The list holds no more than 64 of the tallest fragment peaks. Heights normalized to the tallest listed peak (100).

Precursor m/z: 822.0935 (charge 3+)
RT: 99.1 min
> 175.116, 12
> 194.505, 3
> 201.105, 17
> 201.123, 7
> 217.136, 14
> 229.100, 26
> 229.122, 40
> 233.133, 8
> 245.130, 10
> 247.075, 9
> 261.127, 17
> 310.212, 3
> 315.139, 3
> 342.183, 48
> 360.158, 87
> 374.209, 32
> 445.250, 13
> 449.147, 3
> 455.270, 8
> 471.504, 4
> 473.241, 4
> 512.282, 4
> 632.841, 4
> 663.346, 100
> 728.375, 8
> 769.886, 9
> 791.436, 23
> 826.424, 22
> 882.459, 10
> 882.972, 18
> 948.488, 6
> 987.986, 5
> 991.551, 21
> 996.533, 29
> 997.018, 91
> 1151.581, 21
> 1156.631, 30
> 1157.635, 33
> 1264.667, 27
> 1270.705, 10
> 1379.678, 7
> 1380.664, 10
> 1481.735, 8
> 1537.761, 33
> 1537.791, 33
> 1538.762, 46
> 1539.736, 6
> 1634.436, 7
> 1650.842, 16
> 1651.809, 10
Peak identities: y1 +R = 175.12 | y5 = 663.35 | y6 +K = 791.44 | y8 +SL = 991.55 | y9 +C(+57.02) = 1151.58 | y10 +L = 1264.67 | y10^2 = 632.84 | y11 +D = 1379.68 | y13 +GT = 1537.76 | y14 +L = 1650.84 | y15^2 +L = 882.46 | b2 +ID = 229.12 | b3 +M = 360.16 | b4 +L = 473.24 | y17-17^2 = 987.99 | a2 = 201.12 | int(PM-28) = 201.11 | int(ML-28) = 217.14 | int(PM) = 229.10 | int(ML) = 245.13 | int(DM) = 247.08 | int(MLP) = 342.18 | int(LPML) = 455.27 | y13 isotope = 1538.76
Potential peptides: {"IDMLPMLLGTDLC(+57.02)SLKPYVER": "very strong"}
Mods: carbamidomethylation on C13
Monoisotopic mass: 2463.2576 Da
Error: +0.4 ppm
Protein's organism: Sordaria macrospora
Precursor neutral mass: 2463.259 Da
Stretches of unproven order: I1-D2, P5-M6, G9-T10, S14-L15, P17-E20

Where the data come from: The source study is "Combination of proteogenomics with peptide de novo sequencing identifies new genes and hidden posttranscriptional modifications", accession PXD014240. The sample was prepared from Sordaria macrospora. The digestion used trypsin.